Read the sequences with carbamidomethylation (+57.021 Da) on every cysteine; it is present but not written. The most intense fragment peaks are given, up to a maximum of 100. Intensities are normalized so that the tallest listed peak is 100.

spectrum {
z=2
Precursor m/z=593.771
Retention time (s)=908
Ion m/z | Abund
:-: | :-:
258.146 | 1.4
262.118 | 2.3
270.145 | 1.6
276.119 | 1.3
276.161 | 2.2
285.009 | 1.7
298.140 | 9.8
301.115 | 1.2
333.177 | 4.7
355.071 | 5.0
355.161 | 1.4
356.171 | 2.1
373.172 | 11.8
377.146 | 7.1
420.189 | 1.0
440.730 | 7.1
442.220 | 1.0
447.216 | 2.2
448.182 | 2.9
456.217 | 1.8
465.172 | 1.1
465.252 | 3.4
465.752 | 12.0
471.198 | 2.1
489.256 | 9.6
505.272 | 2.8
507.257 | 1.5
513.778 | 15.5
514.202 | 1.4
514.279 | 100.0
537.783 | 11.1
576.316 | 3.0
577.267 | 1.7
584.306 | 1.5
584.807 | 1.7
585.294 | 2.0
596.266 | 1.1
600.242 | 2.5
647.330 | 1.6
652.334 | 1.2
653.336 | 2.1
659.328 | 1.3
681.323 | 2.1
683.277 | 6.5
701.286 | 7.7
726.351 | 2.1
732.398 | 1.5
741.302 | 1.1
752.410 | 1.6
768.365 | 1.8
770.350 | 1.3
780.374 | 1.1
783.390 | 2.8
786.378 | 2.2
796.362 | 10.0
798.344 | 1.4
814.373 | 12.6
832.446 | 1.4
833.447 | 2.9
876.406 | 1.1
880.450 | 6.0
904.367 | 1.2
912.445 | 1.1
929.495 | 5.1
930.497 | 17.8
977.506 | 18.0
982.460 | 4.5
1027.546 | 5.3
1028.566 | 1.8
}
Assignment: AFHDETLPAEG
Chance of being right: 0.99
Other candidates: nothing close
Theoretical neutral mass: 1185.5302 Da
Matched intensity: 18%
Protein: Phosphomethylpyrimidine synthase (thiC, Q1D4L3)
Location: 556-566
Protein's organism: Myxococcus xanthus
Neutral mass: 1185.527 Da
Residues the ladder does not order: A1-H3, E10-G11
Fragment annotation: 276.119: y3, 373.172: y4, 356.171: b3, 471.198: b4, 600.242: b5, 701.286: b6, 814.373: b7, 456.217: b8(2+), 982.460: b9, 355.161: y4-H2O, 683.277: b6-H2O, 796.362: b7-H2O, 447.216: b8-H2O(2+), 786.378: a7

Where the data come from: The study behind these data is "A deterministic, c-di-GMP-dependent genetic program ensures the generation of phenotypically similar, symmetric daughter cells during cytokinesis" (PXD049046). Organism: Myxococcus xanthus. Recorded for this sample: material: cells; treatment: biotin 100 µM and cephalexin 35 µg/ml; time: 4 h; medium: 1% CTT liquid medium; extract: streptavidin enrichment of biotinylated proteins, on-bead tryptic digest. enzyme=trypsin. Which instrument and fragmentation? Orbitrap Exploris 480 and HCD.